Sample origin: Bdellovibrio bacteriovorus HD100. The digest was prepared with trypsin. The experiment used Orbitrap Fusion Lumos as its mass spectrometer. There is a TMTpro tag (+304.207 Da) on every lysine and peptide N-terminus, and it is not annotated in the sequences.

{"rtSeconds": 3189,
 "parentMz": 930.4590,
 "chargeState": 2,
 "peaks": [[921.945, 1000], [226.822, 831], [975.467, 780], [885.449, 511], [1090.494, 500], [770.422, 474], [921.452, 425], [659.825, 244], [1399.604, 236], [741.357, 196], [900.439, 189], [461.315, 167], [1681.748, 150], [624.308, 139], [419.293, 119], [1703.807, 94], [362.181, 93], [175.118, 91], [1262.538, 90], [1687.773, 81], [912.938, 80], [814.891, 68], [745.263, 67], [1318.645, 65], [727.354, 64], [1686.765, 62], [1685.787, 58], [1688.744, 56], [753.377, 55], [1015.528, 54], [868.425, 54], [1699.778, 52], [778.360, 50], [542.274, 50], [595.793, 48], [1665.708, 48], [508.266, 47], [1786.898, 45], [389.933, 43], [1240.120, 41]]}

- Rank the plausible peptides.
  RHGDDSAFGAYFGR
Confidence: 99%

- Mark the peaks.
  921.945 [prec-17(2+)] | 975.467 [y9] | 885.449 [b5] | 1090.494 [y10] | 770.422 [b4] | 921.452 [prec-18(2+)] | 659.825 [b10(2+)] | 1399.604 [y13] | 741.357 [b11(2+)] | 461.315 [b1] | 624.308 [b9(2+)] | 362.181 [y3-17] | 175.118 [y1] | 1262.538 [y12] | 814.891 [b12(2+)] | 1318.645 [b10] | 1685.787 [b13] | 868.425 [b5-17] | 542.274 [y4] | 595.793 [b8(2+)]

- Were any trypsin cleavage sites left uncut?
  Cleavage was missed after R1, for a total of 1.